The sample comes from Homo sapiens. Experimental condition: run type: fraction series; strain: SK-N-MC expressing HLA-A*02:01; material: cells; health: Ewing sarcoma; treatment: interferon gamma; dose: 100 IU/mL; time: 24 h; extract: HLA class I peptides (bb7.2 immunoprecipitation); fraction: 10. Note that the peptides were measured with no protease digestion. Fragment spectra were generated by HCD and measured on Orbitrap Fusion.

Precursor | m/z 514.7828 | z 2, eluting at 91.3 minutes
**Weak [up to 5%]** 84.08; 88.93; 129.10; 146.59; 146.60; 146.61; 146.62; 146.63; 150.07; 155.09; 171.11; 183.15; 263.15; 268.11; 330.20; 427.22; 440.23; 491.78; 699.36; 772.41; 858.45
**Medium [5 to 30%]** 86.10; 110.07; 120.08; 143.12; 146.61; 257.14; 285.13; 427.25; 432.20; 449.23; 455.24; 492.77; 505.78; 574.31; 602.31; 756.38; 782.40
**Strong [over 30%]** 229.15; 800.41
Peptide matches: {"GLFHFPTPL": "99%"}
Chemical formula: C52H73N11O11
Monoisotopic mass: 1027.5491 Da
Error: +1.9 ppm
Cleavages seen: 6 of 8
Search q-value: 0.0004
From protein: Mitochondrial translation release factor in rescue (MTRFR, Q9H3J6)
Observed mass: 1027.551 Da
Matched peaks:
  86.10 imm(L/I)
  110.07 imm(H)
  120.08 imm(F)
  143.12 a2
  171.11 b2
  229.15 y2
  257.14 internal FH-CO
  285.13 internal FH
  330.20 y3
  427.25 a4
  432.20 internal FHF
  440.23 b8-H2O²⁺
  449.23 b8²⁺
  455.24 b4
  505.78 prec-H2O²⁺
  574.31 a5
  602.31 b5
  699.36 b6
  772.41 a7
  782.40 b7-H2O
  800.41 b7
  858.45 y7